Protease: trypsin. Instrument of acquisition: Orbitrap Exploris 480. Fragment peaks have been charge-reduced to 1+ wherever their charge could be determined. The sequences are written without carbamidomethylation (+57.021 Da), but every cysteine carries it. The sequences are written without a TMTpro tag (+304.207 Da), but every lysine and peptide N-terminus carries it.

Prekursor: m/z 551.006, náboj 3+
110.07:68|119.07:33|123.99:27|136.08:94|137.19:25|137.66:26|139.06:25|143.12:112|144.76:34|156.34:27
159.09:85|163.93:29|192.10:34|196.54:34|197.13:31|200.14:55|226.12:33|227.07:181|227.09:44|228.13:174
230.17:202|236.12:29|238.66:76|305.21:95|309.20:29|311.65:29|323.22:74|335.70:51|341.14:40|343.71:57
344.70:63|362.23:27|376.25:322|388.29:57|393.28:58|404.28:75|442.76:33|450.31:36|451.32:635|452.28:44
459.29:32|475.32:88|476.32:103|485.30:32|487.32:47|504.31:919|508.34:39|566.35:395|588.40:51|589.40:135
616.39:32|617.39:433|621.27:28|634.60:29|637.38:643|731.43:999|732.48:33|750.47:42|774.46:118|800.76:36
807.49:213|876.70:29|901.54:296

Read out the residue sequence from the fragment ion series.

Precursor m/z = 551.006, charge = 3+, neutral mass = 1649.996 Da.

The y series goes from the C-terminus, and its starting value is water plus a proton (19.018):
y1 451.32: +432.30 = K(+304.21)
y2 566.35: +115.03 = D
y3 637.38: +71.03 = A
y4 750.47: +113.09 = L/I
y5 807.49: +57.02 = G
Whole peptide (MH+) minus the last y ion: 843.51 = an unread stretch

b series (read from the N-terminus; start 1.007, a proton):
b1 376.25: +375.24 = A with the terminal +304.21
b2 504.31: +128.06 = Q
b3 617.39: +113.08 = L/I
b4 731.43: +114.04 = N
b6 901.54: +170.11 = perhaps A + V, or G + L/I (order unknown)

From b 731.43, y 807.49 and the neutral mass: 113.09 = L/I

AQINIGIADK is the matched peptide, and its calculated mass is 1649.996 Da. Note that the steps do not separate L from I.

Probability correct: 0.99
Ion assignments: 200.14 (internal-IN-CO), 228.13 (internal-IN), 305.21 (tag ion), 376.25 (b1), 451.32 (y1), 476.32 (a2), 504.31 (b2), 566.35 (y2), 589.40 (a3), 617.39 (b3), 637.38 (y3), 731.43 (b4), 750.47 (y4), 807.49 (y5), 901.54 (b6)